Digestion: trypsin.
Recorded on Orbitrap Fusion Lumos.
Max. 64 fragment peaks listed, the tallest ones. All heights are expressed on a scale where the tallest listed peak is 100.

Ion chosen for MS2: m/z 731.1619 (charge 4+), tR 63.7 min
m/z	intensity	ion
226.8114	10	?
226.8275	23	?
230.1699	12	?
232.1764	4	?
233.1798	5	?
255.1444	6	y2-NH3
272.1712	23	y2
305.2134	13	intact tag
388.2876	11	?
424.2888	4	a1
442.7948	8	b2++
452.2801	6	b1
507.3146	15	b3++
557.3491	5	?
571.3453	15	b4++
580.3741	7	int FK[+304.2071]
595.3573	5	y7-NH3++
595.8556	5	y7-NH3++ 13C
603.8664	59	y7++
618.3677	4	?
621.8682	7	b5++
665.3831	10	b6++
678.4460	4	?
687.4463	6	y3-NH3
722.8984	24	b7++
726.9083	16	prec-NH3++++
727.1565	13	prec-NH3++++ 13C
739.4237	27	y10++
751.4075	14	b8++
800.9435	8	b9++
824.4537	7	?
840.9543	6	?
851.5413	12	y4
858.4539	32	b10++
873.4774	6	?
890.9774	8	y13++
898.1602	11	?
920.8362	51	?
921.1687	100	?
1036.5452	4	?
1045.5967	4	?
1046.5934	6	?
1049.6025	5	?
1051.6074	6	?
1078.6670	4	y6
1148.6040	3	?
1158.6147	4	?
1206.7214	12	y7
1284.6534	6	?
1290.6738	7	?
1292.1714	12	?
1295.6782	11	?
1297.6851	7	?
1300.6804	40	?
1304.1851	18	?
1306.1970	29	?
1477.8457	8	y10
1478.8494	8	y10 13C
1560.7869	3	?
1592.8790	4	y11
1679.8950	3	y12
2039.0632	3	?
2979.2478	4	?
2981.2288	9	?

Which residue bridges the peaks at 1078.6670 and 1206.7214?
Gap: 128.0544 | Match: glutamine (Q) | Residue mass: 128.0586

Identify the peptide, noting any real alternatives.
[+304.2071]-FK[+304.2071]EQTSDGVDQNLFK[+304.2071]PR
Assignment confidence: near certain, 99%
Alternatives: none close

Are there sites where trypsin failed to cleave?
1; cleavage was missed after K2.